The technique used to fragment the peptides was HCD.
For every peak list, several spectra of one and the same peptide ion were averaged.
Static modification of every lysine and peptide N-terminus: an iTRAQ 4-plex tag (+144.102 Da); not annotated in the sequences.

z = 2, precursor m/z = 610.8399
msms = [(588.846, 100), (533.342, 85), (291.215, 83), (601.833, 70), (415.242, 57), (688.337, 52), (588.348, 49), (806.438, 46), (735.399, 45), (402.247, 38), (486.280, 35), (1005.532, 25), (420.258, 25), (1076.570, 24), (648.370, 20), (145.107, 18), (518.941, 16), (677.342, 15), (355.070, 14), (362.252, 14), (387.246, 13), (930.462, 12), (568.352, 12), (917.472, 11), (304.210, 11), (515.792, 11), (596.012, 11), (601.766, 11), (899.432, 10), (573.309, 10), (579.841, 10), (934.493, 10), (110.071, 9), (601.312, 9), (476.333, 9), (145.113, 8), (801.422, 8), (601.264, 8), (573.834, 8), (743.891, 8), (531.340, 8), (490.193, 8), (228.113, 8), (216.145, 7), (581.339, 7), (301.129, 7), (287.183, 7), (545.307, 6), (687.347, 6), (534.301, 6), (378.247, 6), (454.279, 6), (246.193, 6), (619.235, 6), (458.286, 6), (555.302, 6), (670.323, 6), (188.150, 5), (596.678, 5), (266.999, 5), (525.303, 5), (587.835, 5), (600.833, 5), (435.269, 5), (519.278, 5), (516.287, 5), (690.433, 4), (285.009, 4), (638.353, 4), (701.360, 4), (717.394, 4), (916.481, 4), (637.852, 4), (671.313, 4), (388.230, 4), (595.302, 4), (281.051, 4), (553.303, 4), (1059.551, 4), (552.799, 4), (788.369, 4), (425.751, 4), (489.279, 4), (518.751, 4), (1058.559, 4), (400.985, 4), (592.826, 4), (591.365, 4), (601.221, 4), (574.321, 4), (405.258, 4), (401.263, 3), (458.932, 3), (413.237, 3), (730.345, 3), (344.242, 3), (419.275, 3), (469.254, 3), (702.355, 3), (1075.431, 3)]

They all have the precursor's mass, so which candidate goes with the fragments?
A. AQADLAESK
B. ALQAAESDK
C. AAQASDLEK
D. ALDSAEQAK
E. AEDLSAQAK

The peptide is AAQASDLEK (C). Matching the b and y ions to the spectrum gives 7 for A, 4 for B, 16 for C, 5 for D and 7 for E.

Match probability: 0.99
Explained peaks:
533.342,y3
291.215,y1
601.833,precursor-H2O^2
415.242,b3
688.337,b6
806.438,y6
735.399,y5
402.247,y2-H2O
486.280,b4
1005.532,y8
420.258,y2
648.370,y4
145.107,whole tag
387.246,a3
930.462,b8
917.472,y7-NH3
573.309,b5
934.493,y7
801.422,b7
216.145,b1
287.183,b2
458.286,a4
555.302,b5-H2O
670.323,b6-H2O
188.150,a1
717.394,y5-H2O
916.481,y7-H2O
671.313,b6-NH3
574.321,b5 M+1
469.254,b4-NH3